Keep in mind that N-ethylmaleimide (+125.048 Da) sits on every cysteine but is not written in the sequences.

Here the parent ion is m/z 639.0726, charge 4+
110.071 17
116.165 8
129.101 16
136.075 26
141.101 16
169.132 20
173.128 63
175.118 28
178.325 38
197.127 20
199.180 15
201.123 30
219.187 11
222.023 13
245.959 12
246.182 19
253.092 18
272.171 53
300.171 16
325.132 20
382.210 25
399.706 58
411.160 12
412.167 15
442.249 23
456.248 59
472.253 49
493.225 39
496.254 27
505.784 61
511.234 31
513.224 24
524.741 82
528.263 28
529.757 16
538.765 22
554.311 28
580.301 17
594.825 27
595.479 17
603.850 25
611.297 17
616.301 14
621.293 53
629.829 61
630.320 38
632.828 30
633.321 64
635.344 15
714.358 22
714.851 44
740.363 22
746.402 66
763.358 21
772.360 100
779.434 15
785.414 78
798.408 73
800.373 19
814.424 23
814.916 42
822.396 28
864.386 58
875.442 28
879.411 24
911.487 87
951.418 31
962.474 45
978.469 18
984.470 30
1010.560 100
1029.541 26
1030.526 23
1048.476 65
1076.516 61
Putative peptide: RPHIMYIVPVGQNPSGSTM[Oxidation]PAER
Estimated confidence: high
Next best: n/a
PTMs: oxidation on M19 | Theoretical neutral mass: 2552.2628 Da | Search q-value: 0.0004 | Protein: Pyridoxal phosphate-dependent transferase (FGENESH: predicted gene_6.377, A0A0K3CCW5) | Precursor neutral mass: 2552.261 Da
Fragment ions: 175.12 -> y1, 472.25 -> y4, 864.39 -> y8, 951.42 -> y9, 1048.48 -> y10, 524.74 -> y10²⁺, 772.36 -> y15²⁺, 635.34 -> b5, 798.41 -> b6, 399.71 -> b6²⁺, 911.49 -> b7, 456.25 -> b7²⁺, 1010.56 -> b8, 505.78 -> b8²⁺, 554.31 -> b9²⁺, 603.85 -> b10²⁺, 984.47 -> y10-CH4SO, 740.36 -> y15-CH4SO²⁺, 763.36 -> y15-H2O²⁺, 382.21 -> internal PVGQ, 496.25 -> internal PVGQN, 110.07 -> immonium H, 136.08 -> immonium Y

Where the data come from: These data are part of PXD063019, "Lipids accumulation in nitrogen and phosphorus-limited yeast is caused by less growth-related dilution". Species in the dataset: Yarrowia lipolytica and Rhodotorula toruloides. Conditions of this sample: strain: IFO0880; material: cells; method: label-free data-dependent acquisition, Orbitrap Fusion Lumos. Proteins were digested with trypsin. Peptides were fragmented with HCD.